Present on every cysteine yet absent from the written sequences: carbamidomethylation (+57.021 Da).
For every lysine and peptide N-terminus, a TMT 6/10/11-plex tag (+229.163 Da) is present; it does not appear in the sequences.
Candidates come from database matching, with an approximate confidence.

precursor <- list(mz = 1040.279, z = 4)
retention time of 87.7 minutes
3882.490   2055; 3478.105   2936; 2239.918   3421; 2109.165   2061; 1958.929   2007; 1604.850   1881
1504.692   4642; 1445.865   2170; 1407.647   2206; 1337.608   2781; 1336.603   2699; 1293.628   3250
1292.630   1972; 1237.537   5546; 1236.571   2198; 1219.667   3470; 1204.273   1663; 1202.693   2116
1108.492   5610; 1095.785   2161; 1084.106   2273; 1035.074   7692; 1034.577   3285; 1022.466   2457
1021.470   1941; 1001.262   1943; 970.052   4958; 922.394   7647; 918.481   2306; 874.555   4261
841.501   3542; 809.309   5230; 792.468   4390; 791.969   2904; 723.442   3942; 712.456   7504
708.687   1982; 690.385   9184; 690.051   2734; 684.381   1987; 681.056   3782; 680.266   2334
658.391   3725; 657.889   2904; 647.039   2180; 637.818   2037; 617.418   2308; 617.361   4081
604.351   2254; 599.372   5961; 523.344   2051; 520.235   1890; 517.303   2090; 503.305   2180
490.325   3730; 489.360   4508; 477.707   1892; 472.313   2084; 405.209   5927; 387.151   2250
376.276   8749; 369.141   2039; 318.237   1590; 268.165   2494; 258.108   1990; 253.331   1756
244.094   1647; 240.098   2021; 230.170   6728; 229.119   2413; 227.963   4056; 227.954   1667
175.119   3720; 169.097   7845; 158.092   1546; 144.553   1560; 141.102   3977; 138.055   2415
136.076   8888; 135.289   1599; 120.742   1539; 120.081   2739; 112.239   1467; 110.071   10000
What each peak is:
  175.12 y1 +R
  405.21 y3 +TE
  520.24 y4 +D
  680.27 y5 +C
  809.31 y6 +E
  922.39 y7 +L
  1021.47 y8 +V
  1108.49 y9 +S
  1237.54 y10 +E
  1336.60 y11 +V
  1407.65 y12 +A
  1504.69 y13 +P
  599.37 b3 +QLQ
  712.46 b4 +I
  517.30 b7 2+ +PSH
  617.36 b9 2+ +IS
  1445.87 b11 +VL
  723.44 b11 2+
  791.97 b12 2+ +H
  841.50 b13 2+ +V
  604.35 b14 3+ +E
  970.05 b15 2+ +Q
  647.04 b15 3+
  1034.58 b16 2+ +E
  690.05 b16 3+
  1084.11 b17 2+ +V
  1219.67 b20 2+ +VGD
  158.09 y1-NH3
  657.89 b10-H2O 2+
  141.10 int. PA-CO
  169.10 int. PA
  229.12 int. VE
  240.10 int. EQ-H2O
  258.11 int. EQ
  268.17 int. PAV
  369.14 int. EQE-H2O
  387.15 int. EQE
  110.07 imm. H
  230.17 cleaved tag
  658.39 b10-H2O 2+ M+1
  792.47 b12 2+ M+1
  1022.47 y8 M+1
  1035.07 b16 2+ M+1
  1337.61 y11 M+1
Proposed peptide: QLQIPSHISVLHVEQEVVGDDTPAVESVLECDTER (almost certain)
Mods: only the fixed ones
Calculated mass: 4157.0790 Da
Intensity explained: 60%
Cleavages seen: 24 of 34
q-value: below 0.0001
Measured neutral mass: 4157.087 Da
Order not shown by the fragments: Q1-Q3, P5-H7, I8-S9, V10-L11, V18-D20, D21-T22, T33-E34

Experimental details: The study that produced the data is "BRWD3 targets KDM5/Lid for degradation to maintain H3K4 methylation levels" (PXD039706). Taxon: Drosophila melanogaster. Sample details: material: embryos; time: 18-24 h after egg laying; extract: anti-HA immunoprecipitation; mixed conditions: BRWD3-HA IP and Oregon-R control IP, 3 replicates each. The digesting enzyme was trypsin. Spectra from Orbitrap Fusion, fragmentation method HCD.